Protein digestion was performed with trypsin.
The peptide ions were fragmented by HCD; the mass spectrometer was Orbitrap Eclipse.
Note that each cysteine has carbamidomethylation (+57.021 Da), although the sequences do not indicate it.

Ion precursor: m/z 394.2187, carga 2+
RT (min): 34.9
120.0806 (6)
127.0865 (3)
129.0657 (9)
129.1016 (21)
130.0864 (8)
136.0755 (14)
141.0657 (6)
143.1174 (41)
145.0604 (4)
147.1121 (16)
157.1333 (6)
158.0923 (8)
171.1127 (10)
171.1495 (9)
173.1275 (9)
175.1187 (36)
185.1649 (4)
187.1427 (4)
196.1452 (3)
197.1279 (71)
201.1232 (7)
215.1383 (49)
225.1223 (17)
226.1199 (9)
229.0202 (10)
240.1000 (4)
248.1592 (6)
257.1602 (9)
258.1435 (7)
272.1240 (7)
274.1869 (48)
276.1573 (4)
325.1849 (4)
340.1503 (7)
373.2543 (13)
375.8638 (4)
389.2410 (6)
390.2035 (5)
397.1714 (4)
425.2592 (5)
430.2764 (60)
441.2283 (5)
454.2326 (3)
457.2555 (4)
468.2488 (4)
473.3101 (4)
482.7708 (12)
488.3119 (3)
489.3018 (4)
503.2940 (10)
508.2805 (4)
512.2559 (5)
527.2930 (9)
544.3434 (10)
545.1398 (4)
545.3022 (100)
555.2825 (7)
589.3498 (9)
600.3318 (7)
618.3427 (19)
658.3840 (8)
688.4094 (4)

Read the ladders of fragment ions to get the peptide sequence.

The precursor's neutral mass is 786.423 Da, given m/z 394.2187 and charge 2+.

y-ion ladder, read starting at the C-terminus, from H2O plus a proton (19.018):
y1 175.1187: +156.1009 = R
y2 274.1869: +99.0682 = V
y3 373.2543: +99.0674 = V
y4 430.2764: +57.0221 = G
y5 545.3022: +115.0258 = D
y6 658.3840: +113.0818 = L/I
Last y ion to MH+: 129.05 = E

The matching sequence is ELDGVVR, which has a calculated mass of 786.424 Da. The ladders do not distinguish L from I.

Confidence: very strong, 99%
Peak identities: y1-NH3 = 158.0923, y1 = 175.1187, a2 = 215.1383, b2-H2O = 225.1223, y2-NH3 = 257.1602, internal-DGV = 272.1240, y2 = 274.1869, b3-H2O = 340.1503, y3 = 373.2543, b4-H2O = 397.1714, y4 = 430.2764, y5-H2O = 527.2930, y5 = 545.3022, y6 = 658.3840